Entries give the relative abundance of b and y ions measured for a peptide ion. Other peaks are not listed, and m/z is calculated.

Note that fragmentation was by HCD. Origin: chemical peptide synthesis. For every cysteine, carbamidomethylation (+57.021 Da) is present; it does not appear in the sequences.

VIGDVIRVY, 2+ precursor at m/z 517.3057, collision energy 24
  182.081   4.32% y1
  213.160   29.83% b2
  270.181   2.52% b3
  281.150   2.47% y2
  377.235   1.03% b7^2
  385.208   4.24% b4
  426.769   1.80% b8^2
  437.251   4.53% y3
  467.771   4.31% y8^2
  484.277   3.46% b5
  550.335   8.71% y4
  597.361   1.31% b6
  649.403   5.36% y5
  753.462   2.43% b7
  764.430   3.56% y6
  821.452   100.00% y7
  852.530   2.40% b8
  934.536   5.07% y8

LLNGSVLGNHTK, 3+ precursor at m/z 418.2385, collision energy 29
  147.113   6.04% y1
  227.175   26.34% b2
  248.160   13.43% y2
  278.646   3.14% y5^2
  335.188   15.66% y6^2
  341.218   2.45% b3
  384.722   4.94% y7^2
  385.219   15.34% y3
  398.240   1.57% b4
  428.238   5.47% y8^2
  456.749   18.04% y9^2
  485.272   2.73% b5
  499.262   8.07% y4
  513.770   30.93% y10^2
  553.801   1.15% b11^2
  556.284   100.00% y5
  570.312   13.23% y11^2
  584.340   1.95% b6
  669.368   94.97% y6
  768.436   32.57% y7
  855.468   13.94% y8
  912.490   18.68% y9
  1026.533   3.10% y10

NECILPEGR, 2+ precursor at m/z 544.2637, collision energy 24
  175.119   2.74% y1
  232.140   6.34% y2
  244.093   31.08% b2
  361.183   2.39% y3
  404.123   28.81% b3
  422.721   17.75% y7^2
  458.236   100.00% y4
  487.242   3.78% y8^2
  517.208   20.50% b4
  571.320   59.72% y5
  630.292   11.85% b5
  684.404   41.24% y6
  844.435   62.65% y7
  973.477   1.81% y8

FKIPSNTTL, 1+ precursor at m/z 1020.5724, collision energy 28
  276.171   3.47% b2
  389.255   5.07% b3
  632.325   100.00% y6
  687.382   2.15% b6
  745.409   18.02% y7
  788.430   5.54% b7
  889.478   7.73% b8

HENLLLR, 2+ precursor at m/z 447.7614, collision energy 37
  175.119   54.59% y1
  267.109   34.45% b2
  288.203   9.72% y2
  381.152   10.14% b3
  401.287   10.42% y3
  494.236   14.98% b4
  514.371   13.37% y4
  607.320   6.31% b5
  628.414   77.73% y5
  757.457   100.00% y6

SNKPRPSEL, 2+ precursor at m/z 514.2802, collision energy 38
  132.102   5.21% y1
  202.082   4.05% b2
  261.145   1.15% y2
  413.743   3.31% y7^2
  445.229   6.69% y4
  583.331   1.25% b5
  601.330   4.20% y5
  698.383   100.00% y6
  826.478   16.09% y7
  896.458   2.38% b8
  940.521   1.43% y8